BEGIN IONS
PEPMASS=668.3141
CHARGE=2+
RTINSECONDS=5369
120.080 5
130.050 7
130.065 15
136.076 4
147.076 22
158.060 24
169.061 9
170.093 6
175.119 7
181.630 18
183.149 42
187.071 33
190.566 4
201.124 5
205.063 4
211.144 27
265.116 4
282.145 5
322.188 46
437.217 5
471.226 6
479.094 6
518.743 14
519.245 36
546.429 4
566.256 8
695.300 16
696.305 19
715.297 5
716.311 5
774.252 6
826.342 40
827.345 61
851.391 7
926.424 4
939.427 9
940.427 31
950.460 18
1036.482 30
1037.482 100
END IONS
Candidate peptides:
1) EGLPLMEEDFR: very strong, 99%
Modified residues: none
Monoisotopic mass: 1334.6177 Da
Bonds covered: 9 of 10
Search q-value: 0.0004
Residues the ladder does not order: E1-G2
Peak identities:
immonium F 120.080
b2-H2O 169.061
y1 175.119
b2 187.071
b3-H2O 282.145
y2 322.188
y3 437.217
int. PLME 471.226
y8++ 518.743
y4 566.256
y5 695.300
int. PLMEED 715.297
y6 826.342
y7 939.427
y8 1036.482

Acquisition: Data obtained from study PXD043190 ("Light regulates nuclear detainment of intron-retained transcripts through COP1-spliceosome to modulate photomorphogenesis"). Derived from Arabidopsis thaliana. Experimental condition: genotype: DCS2 overexpression (YFP tag); treatment: immunoprecipitation bait DCS2 (YFP tag). Digestion enzyme: trypsin. These are HCD spectra acquired on Orbitrap Fusion.